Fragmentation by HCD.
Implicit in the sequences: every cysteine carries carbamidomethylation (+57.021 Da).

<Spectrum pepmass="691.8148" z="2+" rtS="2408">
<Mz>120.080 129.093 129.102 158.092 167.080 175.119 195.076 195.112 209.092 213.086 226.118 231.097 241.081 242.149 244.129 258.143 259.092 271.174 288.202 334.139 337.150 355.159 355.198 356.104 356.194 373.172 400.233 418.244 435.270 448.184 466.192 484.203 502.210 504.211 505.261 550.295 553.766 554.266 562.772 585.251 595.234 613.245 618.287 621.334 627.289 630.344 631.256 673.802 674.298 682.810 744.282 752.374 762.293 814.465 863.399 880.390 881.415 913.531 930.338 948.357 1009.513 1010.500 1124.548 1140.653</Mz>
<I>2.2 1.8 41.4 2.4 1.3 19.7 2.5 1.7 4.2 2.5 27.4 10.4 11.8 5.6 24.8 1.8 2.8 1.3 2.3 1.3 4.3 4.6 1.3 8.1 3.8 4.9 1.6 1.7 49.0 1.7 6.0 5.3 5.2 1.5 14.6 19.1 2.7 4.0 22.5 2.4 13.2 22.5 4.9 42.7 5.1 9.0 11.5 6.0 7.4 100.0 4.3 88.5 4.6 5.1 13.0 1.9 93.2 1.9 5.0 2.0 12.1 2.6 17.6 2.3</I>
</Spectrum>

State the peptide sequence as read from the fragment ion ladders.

The precursor ion at m/z 691.8148 carries charge 2+, so its neutral mass is 1381.615 Da.

From a start of water plus a proton (19.018), the y ions read from the C-terminal end:
y1 175.119: +156.101 = R
y2 288.202: +113.083 = L/I
y3 435.270: +147.068 = F
y4 550.295: +115.025 = D
y5 621.334: +71.039 = A
y6 752.374: +131.040 = M
y7 881.415: +129.041 = E
y8 1009.513: +128.098 = K
Between the last y ion and the whole peptide (MH+): 373.11 = a gap (residues unknown)

The b series goes from the N-terminus, and its starting value is a proton (1.007):
b2 259.092: +258.085 = possibly E + E
b4 502.210: +243.118 = a gap that could be D + K, or G + W, or R + S
b5 631.256: +129.046 = E
b6 762.293: +131.037 = M
b? 948.357: +186.064 = a gap that could be W, or A + D, or E + G
How far from the last b ion to MH+ minus water? 416.25 = a gap (residues unknown)

Across the two ladders, b 259.092 to the complement of y 1009.513: 115.02 = D

Combined: <gap 258.085>DKEMADFLR. These steps give only the mass of each gap. Leu and Ile weigh the same, so both are written L.

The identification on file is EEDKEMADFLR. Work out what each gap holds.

258.085 Da is EE, whose residues add up to 258.085.
Peptide mass: 1381.618 Da (calculated).

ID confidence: very high
Peak labels: 120.08 -> F immonium | 158.09 -> y(1)-NH3 | 175.12 -> y(1) | 231.10 -> a(2) | 241.08 -> b(2)-H2O | 244.13 -> int(DK) | 258.14 -> int(KE) | 259.09 -> b(2) | 271.17 -> y(2)-NH3 | 288.20 -> y(2) | 334.14 -> int(ADF) | 355.16 -> int(EDK-H2O) | 356.10 -> b(3)-H2O | 373.17 -> int(EDK) | 418.24 -> y(3)-NH3 | 435.27 -> y(3) | 484.20 -> b(4)-H2O | 502.21 -> b(4) | 504.21 -> int(DKEM) | 505.26 -> y(8)++ | 550.30 -> y(4) | 553.77 -> y(9)-H2O++ | 562.77 -> y(9)++ | 613.25 -> b(5)-H2O | 618.29 -> y(10)-H2O++ | 621.33 -> y(5) | 627.29 -> y(10)++ | 631.26 -> b(5) | 682.81 -> parent-H2O++ | 744.28 -> b(6)-H2O | 752.37 -> y(6) | 762.29 -> b(6) | 863.40 -> y(7)-H2O | 881.42 -> y(7) | 948.36 -> b(8) | 1009.51 -> y(8)